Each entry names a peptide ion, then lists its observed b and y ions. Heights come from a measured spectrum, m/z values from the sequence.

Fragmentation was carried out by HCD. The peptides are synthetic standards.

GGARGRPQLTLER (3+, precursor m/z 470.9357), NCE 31
115.05, 63 [b(2)]
175.12, 762 [y(1)]
278.16, 212 [b(6)^2]
326.69, 127 [b(7)^2]
390.71, 64 [b(8)^2]
417.25, 160 [y(3)]
428.75, 125 [y(7)^2]
497.78, 129 [b(10)^2]
518.29, 399 [y(4)]
535.31, 381 [y(9)^2]
554.32, 270 [b(11)^2]
618.84, 1000 [b(12)^2]
631.38, 236 [y(5)]
856.49, 136 [y(7)]

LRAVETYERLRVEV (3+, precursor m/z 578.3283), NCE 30
118.09, 232 [y(1)]
270.19, 110 [b(2)]
335.70, 74 [b(6)^2]
386.25, 416 [y(6)^2]
450.77, 66 [y(7)^2]
502.30, 104 [y(4)]
559.80, 123 [b(9)^2]
569.34, 663 [b(5)]
582.82, 1000 [y(9)^2]
615.38, 166 [y(5)]
670.39, 228 [b(6)]
696.88, 213 [y(11)^2]
732.40, 968 [y(12)^2]
962.49, 142 [b(8)]

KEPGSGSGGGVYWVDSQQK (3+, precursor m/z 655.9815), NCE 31
147.11, 92 [y(1)]
258.14, 74 [b(2)]
275.17, 85 [y(2)]
322.16, 137 [b(7)^2]
352.68, 21 [y(6)^2]
379.18, 32 [b(9)^2]
403.23, 35 [y(3)]
407.69, 62 [b(10)^2]
445.72, 67 [y(7)^2]
457.22, 96 [b(11)^2]
490.26, 287 [y(4)]
499.25, 20 [b(5)]
527.25, 85 [y(8)^2]
538.75, 97 [b(12)^2]
605.29, 837 [y(5)]
605.30, 837 [y(10)^2]
631.79, 122 [b(13)^2]
643.30, 22 [b(7)]
681.33, 33 [b(14)^2]
700.33, 16 [b(8)]
704.36, 1000 [y(6)]
757.35, 41 [b(9)]
806.37, 14 [y(16)^2]
814.37, 428 [b(10)]
846.39, 19 [b(17)^2]
854.90, 39 [y(17)^2]
890.44, 724 [y(7)]
913.44, 658 [b(11)]
1053.50, 342 [y(8)]
1076.50, 397 [b(12)]
1262.58, 58 [b(13)]

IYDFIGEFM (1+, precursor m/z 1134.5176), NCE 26
277.15, 129 [b(2)]
297.13, 144 [y(2)]
392.18, 730 [b(3)]
426.17, 444 [y(3)]
539.25, 1000 [b(4)]
596.27, 356 [y(5)]
652.33, 299 [b(5)]
709.36, 206 [b(6)]
743.34, 102 [y(6)]
985.47, 413 [b(8)]

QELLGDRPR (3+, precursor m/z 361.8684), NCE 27
136.59, 7 [y(2)^2]
175.12, 111 [y(1)]
214.64, 371 [y(3)^2]
258.11, 15 [b(2)]
272.17, 108 [y(2)]
300.66, 926 [y(5)^2]
357.21, 1000 [y(6)^2]
413.75, 833 [y(7)^2]
428.27, 30 [y(3)]
455.24, 31 [b(8)^2]
478.27, 185 [y(8)^2]
600.32, 48 [y(5)]
713.41, 21 [y(6)]

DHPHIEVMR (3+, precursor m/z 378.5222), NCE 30
175.12, 494 [y(1)]
203.12, 21 [y(3)^2]
244.11, 82 [b(4)^2]
253.09, 625 [b(2)]
306.16, 161 [y(2)]
350.15, 78 [b(3)]
392.71, 574 [y(6)^2]
405.23, 555 [y(3)]
441.24, 307 [y(7)^2]
487.20, 380 [b(4)]
534.27, 1000 [y(4)]
647.35, 740 [y(5)]
784.41, 187 [y(6)]